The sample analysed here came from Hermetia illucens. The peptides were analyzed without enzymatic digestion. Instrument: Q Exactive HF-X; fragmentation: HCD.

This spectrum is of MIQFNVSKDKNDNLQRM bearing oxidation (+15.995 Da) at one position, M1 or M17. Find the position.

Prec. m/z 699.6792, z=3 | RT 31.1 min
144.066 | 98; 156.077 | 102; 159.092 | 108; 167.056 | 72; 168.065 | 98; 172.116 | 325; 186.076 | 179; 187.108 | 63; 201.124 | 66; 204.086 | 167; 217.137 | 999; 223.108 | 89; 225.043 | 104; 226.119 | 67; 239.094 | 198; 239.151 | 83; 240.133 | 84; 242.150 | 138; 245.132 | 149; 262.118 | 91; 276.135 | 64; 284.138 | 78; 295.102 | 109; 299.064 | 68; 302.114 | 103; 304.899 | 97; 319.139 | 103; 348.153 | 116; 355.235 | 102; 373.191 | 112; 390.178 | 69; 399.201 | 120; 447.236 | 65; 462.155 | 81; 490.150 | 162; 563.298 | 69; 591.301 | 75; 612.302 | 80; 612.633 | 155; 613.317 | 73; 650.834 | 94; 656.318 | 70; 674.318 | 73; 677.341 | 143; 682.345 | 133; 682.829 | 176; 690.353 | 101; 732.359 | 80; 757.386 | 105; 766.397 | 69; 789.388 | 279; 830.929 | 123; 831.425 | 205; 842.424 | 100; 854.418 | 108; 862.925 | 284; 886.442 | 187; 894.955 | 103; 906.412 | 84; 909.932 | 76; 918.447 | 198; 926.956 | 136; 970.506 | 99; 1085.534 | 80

Take y11(2+) at 682.829, y13(2+) at 789.388 and y14(2+) at 862.925: this evidence fits M17 and not M1. With the modification at M17, the peptide reads MIQFNVSKDKNDNLQRM[Oxidation].

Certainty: very high, 99%
Labelled peaks:
217.14	a2
862.93	y14(2+)
789.39	y13(2+)
831.43	y14-CH4SO(2+) 13C
918.45	y15-NH3(2+)
682.83	y11(2+)
245.13	b2
677.34	y5
926.96	y15(2+)
830.93	y14-CH4SO(2+)
373.19	b3
854.42	y14-NH3(2+)
757.39	y13-CH4SO(2+)
894.96	y15-CH4SO(2+)
970.51	y8-CH4SO
650.83	y11-CH4SO(2+)
906.41	y7
732.36	y12(2+)
1085.53	y9-CH4SO
674.32	y11-NH3(2+)
563.30	y4
390.18	int QFN